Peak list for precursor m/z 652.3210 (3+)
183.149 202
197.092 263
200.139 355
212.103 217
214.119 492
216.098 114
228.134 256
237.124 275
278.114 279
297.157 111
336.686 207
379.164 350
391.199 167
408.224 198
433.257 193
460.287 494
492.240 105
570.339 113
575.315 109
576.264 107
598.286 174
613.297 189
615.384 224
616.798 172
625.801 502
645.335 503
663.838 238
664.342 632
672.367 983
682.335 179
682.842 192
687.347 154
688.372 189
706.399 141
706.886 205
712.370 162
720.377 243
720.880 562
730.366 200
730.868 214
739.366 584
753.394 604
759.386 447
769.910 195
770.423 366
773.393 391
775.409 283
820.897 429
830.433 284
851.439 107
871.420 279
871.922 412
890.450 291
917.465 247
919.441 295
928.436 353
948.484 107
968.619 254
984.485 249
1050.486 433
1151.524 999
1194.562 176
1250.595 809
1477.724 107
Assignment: VNTYNIVTC(cam)HTPFGGFK, probability 99%
Modified residues: carbamidomethylation on C9
Elemental formula: C89H131N23O25S
Theoretical neutral mass: 1953.9407 Da
Error: +0.2 ppm
Explained intensity: 45%
Taxon: Homo sapiens
Measured neutral mass: 1953.941 Da
Annotated peaks:
* 197.092 = b_2-NH3+
* 214.119 = b_2+
* 297.157 = b_3-H2O+
* 391.199 = y_4-NH3+
* 408.224 = y_4+
* 492.240 = int. TYNI
* 576.264 = y_10++
* 616.798 = y_11-H2O++
* 625.801 = y_11++
* 682.335 = y_12++
* 682.842 = y_12++ iso1
* 687.347 = b_6-H2O+
* 730.366 = y_13-H2O++
* 730.868 = y_13-H2O++ iso1
* 739.366 = y_13++
* 753.394 = y_7+
* 820.897 = y_14++
* 871.420 = y_15++
* 871.922 = y_15++ iso1
* 890.450 = y_8+
* 919.441 = y_16-H2O++
* 928.436 = y_16++
* 1050.486 = y_9+
* 1151.524 = y_10+
* 1250.595 = y_11+
* 1477.724 = y_13+

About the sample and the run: The sample derives from Homo sapiens. Recorded for this sample: run type: fraction series; material: cell lysate tryptic digest; method: 2D SCX-RP UHPLC-MS/MS, short gradients; fraction: SCX 100 mM salt step. The fragments were produced by HCD.